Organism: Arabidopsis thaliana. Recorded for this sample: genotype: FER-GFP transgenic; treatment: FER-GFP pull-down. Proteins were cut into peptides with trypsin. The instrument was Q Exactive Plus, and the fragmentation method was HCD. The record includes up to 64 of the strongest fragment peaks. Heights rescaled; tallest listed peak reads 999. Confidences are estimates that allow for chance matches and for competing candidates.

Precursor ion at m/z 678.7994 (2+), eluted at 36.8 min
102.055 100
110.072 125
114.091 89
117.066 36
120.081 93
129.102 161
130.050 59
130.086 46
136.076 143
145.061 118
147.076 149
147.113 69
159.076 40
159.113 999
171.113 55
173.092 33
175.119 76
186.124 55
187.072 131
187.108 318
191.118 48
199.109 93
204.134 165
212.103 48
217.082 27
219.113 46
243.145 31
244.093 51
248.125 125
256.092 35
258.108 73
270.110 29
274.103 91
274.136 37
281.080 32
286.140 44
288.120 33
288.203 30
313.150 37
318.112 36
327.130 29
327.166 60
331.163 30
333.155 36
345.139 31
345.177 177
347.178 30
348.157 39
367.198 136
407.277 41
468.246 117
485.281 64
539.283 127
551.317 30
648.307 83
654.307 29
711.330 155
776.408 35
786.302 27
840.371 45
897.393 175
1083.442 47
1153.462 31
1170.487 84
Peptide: SVSGEGEGDATYGK
Assignment confidence: 0.99
Close rivals: -
Formula: C55H85N15O25; Calculated mass: 1355.5841 Da; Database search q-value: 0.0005; Protein: Green fluorescent protein (GFP, P42212); Location: 28-41
Assignments: 147.11 [y1] | 204.13 [y2] | 367.20 [y3] | 468.25 [y4] | 539.28 [y5] | 654.31 [y6] | 711.33 [y7] | 840.37 [y8] | 897.39 [y9] | 1170.49 [y12] | 187.11 [b2] | 274.14 [b3] | 331.16 [b4] | 1153.46 [b12] | 129.10 [y1-H2O] | 130.09 [y1-NH3] | 186.12 [y2-H2O] | 313.15 [b4-H2O] | 159.11 [a2] | 117.07 [int. SG-CO] | 145.06 [int. SG] | 159.08 [int. GE-CO] | 173.09 [int. AT] | 187.07 [int. GE] | 244.09 [int. GEG] | 256.09 [int. SGE-H2O] | 270.11 [int. DAT-H2O] | 274.10 [int. SGE] | 288.12 [int. DAT] | 345.14 [int. GDAT] | 102.06 [imm E] | 136.08 [imm Y]